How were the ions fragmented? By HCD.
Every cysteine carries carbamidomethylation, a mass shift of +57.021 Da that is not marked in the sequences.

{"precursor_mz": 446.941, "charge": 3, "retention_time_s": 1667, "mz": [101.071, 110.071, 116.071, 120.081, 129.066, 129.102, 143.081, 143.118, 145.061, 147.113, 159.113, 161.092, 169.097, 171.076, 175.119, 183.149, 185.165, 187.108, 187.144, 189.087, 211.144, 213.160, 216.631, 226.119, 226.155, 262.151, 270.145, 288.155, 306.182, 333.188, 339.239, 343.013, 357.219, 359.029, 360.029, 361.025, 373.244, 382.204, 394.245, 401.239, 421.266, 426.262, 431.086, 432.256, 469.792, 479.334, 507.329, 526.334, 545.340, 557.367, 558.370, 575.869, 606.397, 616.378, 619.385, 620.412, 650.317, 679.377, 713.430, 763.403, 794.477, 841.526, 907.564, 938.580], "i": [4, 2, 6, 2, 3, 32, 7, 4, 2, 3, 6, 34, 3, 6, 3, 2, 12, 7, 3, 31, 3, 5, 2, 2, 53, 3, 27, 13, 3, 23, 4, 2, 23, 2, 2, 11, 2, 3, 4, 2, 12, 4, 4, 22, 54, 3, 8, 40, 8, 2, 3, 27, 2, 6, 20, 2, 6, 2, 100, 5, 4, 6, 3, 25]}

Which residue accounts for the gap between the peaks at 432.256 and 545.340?
That is a gap of 113.084, so it matches leucine or isoleucine (L/I) (residue mass 113.084).

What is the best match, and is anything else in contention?
TSVLPKPALVASR (secure)

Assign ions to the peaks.
159.11 internal SV-CO, 161.09 a2, 169.10 internal PA, 171.08 b2-H2O, 175.12 y1, 183.15 internal LP-CO, 185.17 internal VL-CO, 187.11 internal SV, 189.09 b2, 211.14 internal LP, 213.16 internal VL, 216.63 y4^2, 226.16 internal PK, 262.15 y2, 270.15 b3-H2O, 288.16 b3, 333.19 y3, 339.24 internal LPK, 357.22 y7^2, 373.24 a4, 394.25 internal PKPA, 401.24 b4, 421.27 y8^2, 432.26 y4, 469.79 y9^2, 507.33 internal PKPAL, 526.33 y10^2, 545.34 y5, 575.87 y11^2, 606.40 internal PKPALV, 616.38 y6, 619.39 y12^2, 713.43 y7, 794.48 b8, 841.53 y8, 907.56 b9, 938.58 y9

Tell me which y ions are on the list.
y1, y2, y3, y4, y5, y6, y7, y8, y9, y10, y11 and y12.

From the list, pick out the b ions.
b2, b3, b4, b8 and b9.

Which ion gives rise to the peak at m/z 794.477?
The annotation at m/z 794.477 is b8, which stands for the first 8 residues (TSVLPKPA), charge 1+.